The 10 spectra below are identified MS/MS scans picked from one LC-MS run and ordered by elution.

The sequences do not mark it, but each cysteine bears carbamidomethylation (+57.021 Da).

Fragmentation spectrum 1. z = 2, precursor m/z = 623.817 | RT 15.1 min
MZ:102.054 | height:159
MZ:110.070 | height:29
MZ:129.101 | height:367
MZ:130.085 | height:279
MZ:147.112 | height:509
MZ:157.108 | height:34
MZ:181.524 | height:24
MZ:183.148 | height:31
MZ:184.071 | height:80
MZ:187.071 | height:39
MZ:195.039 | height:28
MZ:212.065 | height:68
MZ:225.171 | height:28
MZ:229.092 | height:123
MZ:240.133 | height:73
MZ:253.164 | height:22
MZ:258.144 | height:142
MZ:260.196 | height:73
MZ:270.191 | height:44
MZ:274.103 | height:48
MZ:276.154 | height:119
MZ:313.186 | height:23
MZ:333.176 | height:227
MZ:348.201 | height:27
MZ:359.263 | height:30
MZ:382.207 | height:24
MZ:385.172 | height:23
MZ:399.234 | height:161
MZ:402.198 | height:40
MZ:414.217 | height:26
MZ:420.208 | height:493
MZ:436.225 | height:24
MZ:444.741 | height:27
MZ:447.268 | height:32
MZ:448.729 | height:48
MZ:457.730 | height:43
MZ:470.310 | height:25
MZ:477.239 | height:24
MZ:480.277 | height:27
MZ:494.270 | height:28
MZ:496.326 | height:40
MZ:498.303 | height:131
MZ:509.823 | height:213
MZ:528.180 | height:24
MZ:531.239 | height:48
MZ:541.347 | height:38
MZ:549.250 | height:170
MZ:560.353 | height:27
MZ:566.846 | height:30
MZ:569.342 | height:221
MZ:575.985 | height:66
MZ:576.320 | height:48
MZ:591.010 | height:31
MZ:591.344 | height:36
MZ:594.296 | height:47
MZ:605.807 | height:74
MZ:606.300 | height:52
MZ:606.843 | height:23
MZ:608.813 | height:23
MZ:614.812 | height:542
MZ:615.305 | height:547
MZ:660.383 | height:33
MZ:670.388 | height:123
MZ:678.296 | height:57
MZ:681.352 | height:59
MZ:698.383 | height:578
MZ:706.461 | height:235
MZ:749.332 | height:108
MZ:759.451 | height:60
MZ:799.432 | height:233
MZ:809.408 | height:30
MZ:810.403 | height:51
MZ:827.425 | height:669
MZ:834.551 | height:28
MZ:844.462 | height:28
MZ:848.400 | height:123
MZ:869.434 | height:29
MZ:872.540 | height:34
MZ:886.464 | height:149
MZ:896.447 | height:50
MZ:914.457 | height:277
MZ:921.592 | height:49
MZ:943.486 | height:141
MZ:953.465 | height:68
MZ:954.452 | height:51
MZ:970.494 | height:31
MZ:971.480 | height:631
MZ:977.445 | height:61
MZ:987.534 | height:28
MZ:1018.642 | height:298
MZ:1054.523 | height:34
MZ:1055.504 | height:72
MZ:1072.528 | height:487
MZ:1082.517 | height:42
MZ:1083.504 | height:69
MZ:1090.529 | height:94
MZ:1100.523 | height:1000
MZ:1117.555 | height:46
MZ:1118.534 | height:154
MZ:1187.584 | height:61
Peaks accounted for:
147.112 y1+ +K
276.154 y2+ +E
333.176 y3+ +G
420.208 y4+ +S
549.250 y5+ +E
678.296 y6+ +E
749.332 y7+ +A
848.400 y8+ +V
977.445 y9+ +E
1090.529 y10+ +L
270.191 b2+ +RL
399.234 b3+ +E
498.303 b4+ +V
569.342 b5+ +A
698.383 b6+ +E
827.425 b7+ +E
414.217 b7++
914.457 b8+ +S
457.730 b8++
971.480 b9+ +G
1100.523 b10+ +E
129.101 y1-H2O+
130.085 y1-NH3+
258.144 y2-H2O+
402.198 y4-H2O+
531.239 y5-H2O+
1072.528 y10-H2O+
253.164 b2-NH3+
382.207 b3-NH3+
681.352 b6-NH3+
809.408 b7-H2O+
810.403 b7-NH3+
896.447 b8-H2O+
448.729 b8-H2O++
953.465 b9-H2O+
954.452 b9-NH3+
477.239 b9-H2O++
1082.517 b10-H2O+
1083.504 b10-NH3+
470.310 a4+
541.347 a5+
670.388 a6+
799.432 a7+
886.464 a8+
943.486 a9+
614.812 parent-H2O++
615.305 parent-NH3++
187.071 int GE
274.103 int ESG
102.054 imm. E
Ranked matches:
1. RLEVAEESGEK (high)
Measured neutral mass: 1245.619 Da

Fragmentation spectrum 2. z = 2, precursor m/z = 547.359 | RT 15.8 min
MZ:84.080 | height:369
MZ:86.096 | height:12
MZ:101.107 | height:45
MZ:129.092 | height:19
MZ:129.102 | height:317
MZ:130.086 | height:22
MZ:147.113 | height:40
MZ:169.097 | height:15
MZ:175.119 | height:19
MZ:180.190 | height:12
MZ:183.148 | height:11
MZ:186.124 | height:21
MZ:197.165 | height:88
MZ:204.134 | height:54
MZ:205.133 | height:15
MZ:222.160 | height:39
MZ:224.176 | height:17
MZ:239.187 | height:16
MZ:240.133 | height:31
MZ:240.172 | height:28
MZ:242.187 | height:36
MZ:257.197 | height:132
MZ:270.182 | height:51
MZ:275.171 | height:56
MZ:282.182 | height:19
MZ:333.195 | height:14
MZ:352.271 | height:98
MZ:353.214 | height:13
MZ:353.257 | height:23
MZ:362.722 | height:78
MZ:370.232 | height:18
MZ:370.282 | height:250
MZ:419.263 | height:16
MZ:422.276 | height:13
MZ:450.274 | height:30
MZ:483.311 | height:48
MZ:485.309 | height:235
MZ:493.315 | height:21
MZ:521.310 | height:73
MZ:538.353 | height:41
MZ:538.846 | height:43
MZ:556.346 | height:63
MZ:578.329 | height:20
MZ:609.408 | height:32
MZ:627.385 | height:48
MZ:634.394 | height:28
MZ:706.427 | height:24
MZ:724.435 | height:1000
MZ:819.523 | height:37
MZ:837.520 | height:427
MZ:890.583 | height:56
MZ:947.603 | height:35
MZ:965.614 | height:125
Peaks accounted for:
147.113 y1+ +K
204.134 y2+ +G
275.171 y3+ +A
485.309 y5+ +PL
556.346 y6+ +A
627.385 y7+ +A
724.435 y8+ +P
362.722 y8++
837.520 y9+ +L
419.263 y9++
965.614 y10+ +K
483.311 y10++
257.197 b2+ +KK
370.282 b3+ +L
609.408 b6+ +PAA
890.583 b9+ +PLA
947.603 b10+ +G
129.102 y1-H2O+
130.086 y1-NH3+
186.124 y2-H2O+
239.187 b2-H2O+
240.172 b2-NH3+
352.271 b3-H2O+
353.257 b3-NH3+
101.107 a1+
538.353 parent-H2O++
538.846 parent-NH3++
169.097 int PA
240.133 int PAA
242.187 int KL
282.182 int LPA
450.274 int PAAPL
521.310 int PAAPLA
84.080 imm. K-NH3
86.096 imm. L/I
Ranked matches:
1. KKLPAAPLAGK (high)
Measured neutral mass: 1092.703 Da

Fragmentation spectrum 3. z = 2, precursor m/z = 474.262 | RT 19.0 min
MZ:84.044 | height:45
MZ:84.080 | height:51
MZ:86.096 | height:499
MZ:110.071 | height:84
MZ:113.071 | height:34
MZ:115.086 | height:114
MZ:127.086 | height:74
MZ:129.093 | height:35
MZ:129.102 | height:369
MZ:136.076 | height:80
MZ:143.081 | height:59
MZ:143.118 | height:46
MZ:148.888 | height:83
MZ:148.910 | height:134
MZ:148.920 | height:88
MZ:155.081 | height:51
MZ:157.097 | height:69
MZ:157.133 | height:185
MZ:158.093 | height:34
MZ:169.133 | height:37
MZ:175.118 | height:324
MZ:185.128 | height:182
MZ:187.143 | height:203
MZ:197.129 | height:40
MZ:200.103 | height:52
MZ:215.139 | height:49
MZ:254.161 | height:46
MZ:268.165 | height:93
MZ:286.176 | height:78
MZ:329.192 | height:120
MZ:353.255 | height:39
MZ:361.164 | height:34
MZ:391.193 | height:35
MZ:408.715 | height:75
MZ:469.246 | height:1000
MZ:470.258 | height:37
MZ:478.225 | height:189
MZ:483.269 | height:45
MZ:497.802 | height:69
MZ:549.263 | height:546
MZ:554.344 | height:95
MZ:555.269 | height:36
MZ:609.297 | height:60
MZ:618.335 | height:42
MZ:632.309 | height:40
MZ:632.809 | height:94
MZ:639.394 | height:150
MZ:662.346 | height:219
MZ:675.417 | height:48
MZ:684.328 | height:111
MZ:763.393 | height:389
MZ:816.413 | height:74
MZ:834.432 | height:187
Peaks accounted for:
175.118 y1+ +R
391.193 y3+ +SE
478.225 y4+ +S
549.263 y5+ +A
662.346 y6+ +L
763.393 y7+ +T
834.432 y8+ +A
185.128 b2+ +LA
286.176 b3+ +T
158.093 y1-NH3+
816.413 y8-H2O+
408.715 y8-H2O++
268.165 b3-H2O+
157.133 a2+
187.143 int TL-CO
197.129 int TL-H2O
215.139 int TL
84.044 imm. E-H2O
86.096 imm. L/I
Ranked matches:
1. LATLASSER (high)
Measured neutral mass: 946.509 Da

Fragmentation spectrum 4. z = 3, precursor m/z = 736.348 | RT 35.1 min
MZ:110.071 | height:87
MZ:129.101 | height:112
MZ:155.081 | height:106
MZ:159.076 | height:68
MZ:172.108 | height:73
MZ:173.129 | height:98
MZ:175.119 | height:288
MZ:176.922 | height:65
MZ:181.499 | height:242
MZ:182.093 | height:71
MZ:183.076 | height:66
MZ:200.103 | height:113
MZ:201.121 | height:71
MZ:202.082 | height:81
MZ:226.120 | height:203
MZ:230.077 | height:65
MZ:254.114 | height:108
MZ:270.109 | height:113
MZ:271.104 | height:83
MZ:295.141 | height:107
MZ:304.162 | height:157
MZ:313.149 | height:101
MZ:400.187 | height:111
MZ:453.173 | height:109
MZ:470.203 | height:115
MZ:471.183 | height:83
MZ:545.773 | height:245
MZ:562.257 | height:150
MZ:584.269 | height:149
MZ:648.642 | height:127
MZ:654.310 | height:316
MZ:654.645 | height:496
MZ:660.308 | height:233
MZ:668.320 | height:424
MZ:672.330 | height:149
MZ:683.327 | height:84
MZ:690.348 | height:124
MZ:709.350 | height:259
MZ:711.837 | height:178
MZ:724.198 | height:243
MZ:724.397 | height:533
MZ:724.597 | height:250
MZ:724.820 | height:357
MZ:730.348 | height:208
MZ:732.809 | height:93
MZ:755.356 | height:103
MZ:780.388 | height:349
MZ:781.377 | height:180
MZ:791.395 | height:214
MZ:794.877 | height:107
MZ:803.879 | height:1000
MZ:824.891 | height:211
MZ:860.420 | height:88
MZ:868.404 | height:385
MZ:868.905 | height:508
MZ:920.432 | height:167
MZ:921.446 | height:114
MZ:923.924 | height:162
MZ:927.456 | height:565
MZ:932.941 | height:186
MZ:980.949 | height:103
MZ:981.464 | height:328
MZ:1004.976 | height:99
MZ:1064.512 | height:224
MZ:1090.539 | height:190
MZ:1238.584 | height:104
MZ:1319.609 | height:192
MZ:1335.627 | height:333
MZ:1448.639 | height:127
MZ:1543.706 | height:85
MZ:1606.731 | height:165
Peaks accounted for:
175.119 y1+ +R
709.350 y7+
780.388 y8+ +A
927.456 y9+ +F
1064.512 y10+ +H
1238.584 y12+ +SS
1335.627 y13+ +P
668.320 y13++
711.837 y14++ +S
755.356 y15++ +S
1606.731 y16+ +P
803.879 y16++
860.420 y17++ +L
200.103 b2+ +QA
923.924 b19++
794.877 y16-H2O++
182.093 b2-H2O+
183.076 b2-NH3+
270.109 b3-NH3+
470.203 b5-H2O+
471.183 b5-NH3+
584.269 b6-NH3+
172.108 a2+
730.348 parent-H2O+++
110.071 imm. H
Ranked matches:
1. QASSNLPSSPSSHFASSSSSVR (high)
Measured neutral mass: 2206.022 Da
Probable second peptide in the scan: ASSPQSSLEGGDGLETKEEER [z=3] - b2+ 159.076, y2+ 304.162, y5+ 690.348, y6+ 791.395, y7+ 920.432, y9+ 1090.539, y12+ 1319.609

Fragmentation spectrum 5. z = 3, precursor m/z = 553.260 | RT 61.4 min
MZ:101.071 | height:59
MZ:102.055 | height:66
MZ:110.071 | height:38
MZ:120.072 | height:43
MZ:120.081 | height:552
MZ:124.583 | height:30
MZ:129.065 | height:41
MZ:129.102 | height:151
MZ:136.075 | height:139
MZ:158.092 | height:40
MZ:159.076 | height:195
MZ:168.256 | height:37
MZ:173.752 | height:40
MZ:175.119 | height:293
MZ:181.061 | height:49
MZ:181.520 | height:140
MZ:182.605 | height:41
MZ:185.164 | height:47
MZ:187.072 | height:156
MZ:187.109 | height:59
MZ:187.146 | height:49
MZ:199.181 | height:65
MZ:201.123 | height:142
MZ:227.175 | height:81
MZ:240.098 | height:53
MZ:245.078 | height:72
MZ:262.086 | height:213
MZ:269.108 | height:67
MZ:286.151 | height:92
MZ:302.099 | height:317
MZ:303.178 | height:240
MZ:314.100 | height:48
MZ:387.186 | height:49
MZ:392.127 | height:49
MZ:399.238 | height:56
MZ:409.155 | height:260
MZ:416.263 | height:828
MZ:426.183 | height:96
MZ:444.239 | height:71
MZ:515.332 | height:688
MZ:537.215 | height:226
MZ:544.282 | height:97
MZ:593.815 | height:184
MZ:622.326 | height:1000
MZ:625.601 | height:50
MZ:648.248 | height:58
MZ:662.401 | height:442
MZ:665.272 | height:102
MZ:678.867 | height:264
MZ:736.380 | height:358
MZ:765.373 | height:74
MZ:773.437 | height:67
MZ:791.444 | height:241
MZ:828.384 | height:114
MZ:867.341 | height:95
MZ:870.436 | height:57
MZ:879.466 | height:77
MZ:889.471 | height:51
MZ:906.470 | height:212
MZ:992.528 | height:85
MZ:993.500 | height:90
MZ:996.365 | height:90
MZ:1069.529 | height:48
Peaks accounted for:
175.119 y1+ +R
303.178 y2+ +Q
416.263 y3+ +L
515.332 y4+ +V
662.401 y5+ +F
791.444 y6+ +E
906.470 y7+ +D
993.500 y8+ +S
262.086 b2+ +M[+15.9949]N
409.155 b3+ +F
537.215 b4+ +Q
665.272 b5+ +Q
867.341 b7+ +SD
158.092 y1-NH3+
286.151 y2-NH3+
399.238 y3-NH3+
773.437 y6-H2O+
392.127 b3-NH3+
648.248 b5-NH3+
245.078 int DE
101.071 imm. Q
102.055 imm. E
120.081 imm. F
Ranked matches:
1. M[+15.9949]NFQQSDEFVLQR (high)
Measured neutral mass: 1656.758 Da

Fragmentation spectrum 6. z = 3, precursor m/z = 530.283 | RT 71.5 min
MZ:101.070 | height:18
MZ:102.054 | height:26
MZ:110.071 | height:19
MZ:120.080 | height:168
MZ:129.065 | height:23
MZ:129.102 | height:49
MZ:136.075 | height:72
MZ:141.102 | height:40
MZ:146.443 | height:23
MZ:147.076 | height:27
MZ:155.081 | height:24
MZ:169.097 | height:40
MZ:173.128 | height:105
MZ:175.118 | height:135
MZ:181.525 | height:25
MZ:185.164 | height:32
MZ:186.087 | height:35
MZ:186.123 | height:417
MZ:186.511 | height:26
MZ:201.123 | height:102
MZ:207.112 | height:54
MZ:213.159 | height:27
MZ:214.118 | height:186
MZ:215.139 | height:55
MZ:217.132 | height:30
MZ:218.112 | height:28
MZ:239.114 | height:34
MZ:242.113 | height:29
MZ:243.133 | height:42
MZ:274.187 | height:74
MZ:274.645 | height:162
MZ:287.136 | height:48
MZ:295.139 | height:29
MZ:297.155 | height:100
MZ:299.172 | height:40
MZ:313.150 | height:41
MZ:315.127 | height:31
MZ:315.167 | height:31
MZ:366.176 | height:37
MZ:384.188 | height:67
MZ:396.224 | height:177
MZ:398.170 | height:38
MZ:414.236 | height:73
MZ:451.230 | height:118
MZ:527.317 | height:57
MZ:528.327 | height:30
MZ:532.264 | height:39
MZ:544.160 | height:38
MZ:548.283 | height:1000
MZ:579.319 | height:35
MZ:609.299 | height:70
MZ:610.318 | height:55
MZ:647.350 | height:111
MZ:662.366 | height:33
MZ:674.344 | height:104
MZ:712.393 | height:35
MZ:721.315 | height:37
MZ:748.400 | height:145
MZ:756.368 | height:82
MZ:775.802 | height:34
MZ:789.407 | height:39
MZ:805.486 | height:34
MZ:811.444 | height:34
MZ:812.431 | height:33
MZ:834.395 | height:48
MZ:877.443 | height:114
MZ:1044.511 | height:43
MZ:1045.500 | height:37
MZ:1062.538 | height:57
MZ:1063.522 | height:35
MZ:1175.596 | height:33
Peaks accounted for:
175.118 y1+ +R
451.230 y3+ +FE
548.283 y4+ +P
274.645 y4++
647.350 y5+ +V
748.400 y6+ +T
877.443 y7+ +E
1062.538 y9+ +GQ
1175.596 y10+ +I
214.118 b2+ +NV
315.167 b3+ +T
414.236 b4+ +V
527.317 b5+ +I
712.393 b7+ +GQ
287.136 y2-NH3+
1044.511 y9-H2O+
1045.500 y9-NH3+
297.155 b3-H2O+
396.224 b4-H2O+
186.123 a2+
173.128 int VT-CO
185.164 int VI-CO
186.087 int GQ
201.123 int VT
213.159 int VI
299.172 int IGQ
315.127 int GQE
101.070 imm. Q
102.054 imm. E
120.080 imm. F
Ranked matches:
1. NVTVIGQETVPFER (high)
Measured neutral mass: 1587.827 Da

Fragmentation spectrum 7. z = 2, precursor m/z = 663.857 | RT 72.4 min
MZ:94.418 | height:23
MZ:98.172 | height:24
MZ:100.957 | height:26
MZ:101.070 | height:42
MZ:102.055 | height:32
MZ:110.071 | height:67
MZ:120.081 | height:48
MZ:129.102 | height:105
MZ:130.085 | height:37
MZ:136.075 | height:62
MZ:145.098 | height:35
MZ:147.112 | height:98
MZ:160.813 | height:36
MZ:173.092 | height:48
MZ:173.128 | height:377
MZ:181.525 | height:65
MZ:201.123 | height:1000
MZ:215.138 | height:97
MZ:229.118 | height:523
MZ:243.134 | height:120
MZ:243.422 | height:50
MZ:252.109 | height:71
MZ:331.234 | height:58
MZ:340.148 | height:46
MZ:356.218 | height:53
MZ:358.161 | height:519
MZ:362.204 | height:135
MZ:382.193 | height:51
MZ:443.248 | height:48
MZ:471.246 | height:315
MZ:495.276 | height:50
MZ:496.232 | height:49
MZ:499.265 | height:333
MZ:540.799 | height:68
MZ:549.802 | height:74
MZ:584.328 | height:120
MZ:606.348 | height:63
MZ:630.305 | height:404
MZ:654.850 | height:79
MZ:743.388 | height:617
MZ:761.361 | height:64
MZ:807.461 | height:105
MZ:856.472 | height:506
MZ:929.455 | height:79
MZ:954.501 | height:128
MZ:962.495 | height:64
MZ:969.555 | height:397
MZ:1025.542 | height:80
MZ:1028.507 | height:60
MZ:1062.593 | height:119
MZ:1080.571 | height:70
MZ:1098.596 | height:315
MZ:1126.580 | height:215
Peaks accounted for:
147.112 y1+ +K
362.204 y3+ +NT
499.265 y4+ +H
630.305 y5+ +M
743.388 y6+ +L
856.472 y7+ +L
969.555 y8+ +L
1098.596 y9+ +E
549.802 y9++
606.348 y10++ +I
229.118 b2+ +DI
358.161 b3+ +E
471.246 b4+ +L
584.328 b5+ +L
129.102 y1-H2O+
130.085 y1-NH3+
540.799 y9-H2O++
340.148 b3-H2O+
201.123 a2+
443.248 a4+
654.850 parent-H2O++
215.138 int IE-CO
243.134 int IE
252.109 int HN
356.218 int IEL
382.193 int LMH
495.276 int LLMH
496.232 int LMHN
102.055 imm. E
110.071 imm. H
Ranked matches:
1. DIELLLMHNTK (high)
Measured neutral mass: 1325.699 Da

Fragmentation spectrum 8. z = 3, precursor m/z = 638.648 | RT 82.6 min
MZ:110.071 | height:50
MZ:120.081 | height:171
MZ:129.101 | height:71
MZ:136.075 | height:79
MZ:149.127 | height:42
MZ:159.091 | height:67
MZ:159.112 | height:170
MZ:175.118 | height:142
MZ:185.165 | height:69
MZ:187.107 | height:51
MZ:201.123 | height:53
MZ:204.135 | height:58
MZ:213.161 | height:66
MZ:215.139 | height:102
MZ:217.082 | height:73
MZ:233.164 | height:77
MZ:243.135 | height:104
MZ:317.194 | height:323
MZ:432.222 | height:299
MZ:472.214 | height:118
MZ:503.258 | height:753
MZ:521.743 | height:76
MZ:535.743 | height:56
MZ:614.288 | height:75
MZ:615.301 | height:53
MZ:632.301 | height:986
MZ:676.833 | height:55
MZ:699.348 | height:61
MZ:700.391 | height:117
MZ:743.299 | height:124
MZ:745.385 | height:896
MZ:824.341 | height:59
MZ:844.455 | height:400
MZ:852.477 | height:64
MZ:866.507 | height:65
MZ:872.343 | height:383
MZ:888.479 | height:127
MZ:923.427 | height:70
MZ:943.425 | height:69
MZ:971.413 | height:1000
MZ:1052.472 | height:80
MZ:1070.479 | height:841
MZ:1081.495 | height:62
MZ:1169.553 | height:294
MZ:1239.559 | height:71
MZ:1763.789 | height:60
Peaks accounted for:
175.118 y1+ +R
317.194 y3+ +AA
432.222 y4+ +D
503.258 y5+ +A
632.301 y6+ +E
745.385 y7+ +L
844.455 y8+ +V
743.299 b6+
872.343 b7+ +E
971.413 b8+ +V
1070.479 b9+ +V
535.743 b9++
1169.553 b10+ +V
614.288 y6-H2O+
1052.472 b9-H2O+
185.165 int VL-CO
213.161 int VL
215.139 int LE-CO
243.135 int LE
110.071 imm. H
120.081 imm. F
Ranked matches:
1. FDLDHDEVVVLEADAAR (high)
Measured neutral mass: 1912.922 Da

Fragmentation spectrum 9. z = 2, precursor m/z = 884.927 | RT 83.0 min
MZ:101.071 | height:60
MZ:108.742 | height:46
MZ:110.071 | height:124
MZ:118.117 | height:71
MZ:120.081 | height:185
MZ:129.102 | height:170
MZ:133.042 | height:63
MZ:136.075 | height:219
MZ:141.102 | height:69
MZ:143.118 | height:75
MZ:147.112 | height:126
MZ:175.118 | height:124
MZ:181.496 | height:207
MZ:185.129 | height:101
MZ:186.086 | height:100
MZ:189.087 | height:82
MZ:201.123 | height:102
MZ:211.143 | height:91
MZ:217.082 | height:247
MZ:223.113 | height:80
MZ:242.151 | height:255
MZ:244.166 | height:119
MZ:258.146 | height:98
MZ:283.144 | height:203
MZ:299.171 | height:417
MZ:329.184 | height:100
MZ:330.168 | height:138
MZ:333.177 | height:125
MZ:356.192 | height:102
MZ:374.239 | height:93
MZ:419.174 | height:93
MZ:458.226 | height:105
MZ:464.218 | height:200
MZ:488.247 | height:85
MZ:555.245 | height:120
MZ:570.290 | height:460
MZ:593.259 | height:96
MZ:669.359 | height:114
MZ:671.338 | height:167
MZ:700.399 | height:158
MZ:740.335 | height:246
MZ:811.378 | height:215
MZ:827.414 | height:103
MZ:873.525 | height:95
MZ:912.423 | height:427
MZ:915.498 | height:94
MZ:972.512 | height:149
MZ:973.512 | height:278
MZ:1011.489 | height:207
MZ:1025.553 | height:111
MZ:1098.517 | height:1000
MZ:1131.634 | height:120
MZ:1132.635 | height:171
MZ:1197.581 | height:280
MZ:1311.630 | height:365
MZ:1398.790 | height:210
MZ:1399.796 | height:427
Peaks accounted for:
147.112 y1+ +K
333.177 y3+ +AD
464.218 y4+ +M
593.259 y5+ +E
740.335 y6+ +F
811.378 y7+ +A
912.423 y8+ +T
1011.489 y9+ +V
1098.517 y10+ +S
1197.581 y11+ +V
1311.630 y12+ +N
217.082 b2+ +TD
330.168 b3+ +L
458.226 b4+ +Q
671.338 b6+ +NV
129.102 y1-H2O+
555.245 b5-NH3+
189.087 a2+
201.123 int VT
242.151 int LQ
356.192 int LQN
101.071 imm. Q
120.081 imm. F
Ranked matches:
1. TDLQNVSVTAFEMADK (high)
Measured neutral mass: 1767.839 Da

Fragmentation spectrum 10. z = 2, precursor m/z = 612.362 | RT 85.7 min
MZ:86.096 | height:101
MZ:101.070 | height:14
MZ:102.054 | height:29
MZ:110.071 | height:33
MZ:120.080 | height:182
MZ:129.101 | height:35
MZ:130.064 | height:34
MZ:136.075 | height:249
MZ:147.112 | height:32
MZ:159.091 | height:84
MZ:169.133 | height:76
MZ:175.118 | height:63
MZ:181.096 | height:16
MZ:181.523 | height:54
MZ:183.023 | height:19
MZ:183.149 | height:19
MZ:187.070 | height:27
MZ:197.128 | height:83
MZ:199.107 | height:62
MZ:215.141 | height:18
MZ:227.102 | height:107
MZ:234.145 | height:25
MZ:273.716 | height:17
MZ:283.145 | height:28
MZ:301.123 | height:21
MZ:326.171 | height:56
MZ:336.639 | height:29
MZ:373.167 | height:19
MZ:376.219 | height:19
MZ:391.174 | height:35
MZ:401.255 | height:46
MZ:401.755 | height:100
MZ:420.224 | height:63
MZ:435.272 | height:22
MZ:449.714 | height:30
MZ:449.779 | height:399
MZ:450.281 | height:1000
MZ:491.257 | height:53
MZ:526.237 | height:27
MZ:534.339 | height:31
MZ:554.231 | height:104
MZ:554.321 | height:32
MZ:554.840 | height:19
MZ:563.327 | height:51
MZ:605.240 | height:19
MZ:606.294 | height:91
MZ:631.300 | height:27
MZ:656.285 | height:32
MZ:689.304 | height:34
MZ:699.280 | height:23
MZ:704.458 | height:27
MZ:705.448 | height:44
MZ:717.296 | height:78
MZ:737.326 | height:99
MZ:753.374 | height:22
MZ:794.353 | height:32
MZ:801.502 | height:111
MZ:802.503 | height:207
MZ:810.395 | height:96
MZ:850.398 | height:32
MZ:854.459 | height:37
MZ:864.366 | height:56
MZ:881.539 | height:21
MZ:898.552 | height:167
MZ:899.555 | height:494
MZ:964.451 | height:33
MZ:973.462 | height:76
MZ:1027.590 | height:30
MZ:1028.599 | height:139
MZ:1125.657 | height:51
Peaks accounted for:
175.118 y1+ +R
435.272 y3+ +FL
534.339 y4+ +V
704.458 y6+ +GL
801.502 y7+ +P
401.255 y7++
898.552 y8+ +P
449.779 y8++
1027.590 y9+ +E
197.128 b2+ +VP
326.171 b3+ +E
881.539 y8-NH3+
554.321 y10-NH3++
169.133 a2+
86.096 imm. L/I
102.054 imm. E
120.080 imm. F
Ranked matches:
1. VPEPPGLVFLR (high)
Measured neutral mass: 1222.709 Da

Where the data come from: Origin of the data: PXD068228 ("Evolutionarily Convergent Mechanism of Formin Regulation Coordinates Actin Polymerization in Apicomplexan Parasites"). Organism: Toxoplasma gondii ME49. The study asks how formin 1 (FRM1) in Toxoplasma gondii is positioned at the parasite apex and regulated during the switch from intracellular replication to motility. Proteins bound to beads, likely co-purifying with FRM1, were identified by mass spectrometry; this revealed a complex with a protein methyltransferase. Sample details: strain: ME49; extract: in-gel tryptic digest. Protein cleavage by trypsin. Measured on Orbitrap Eclipse.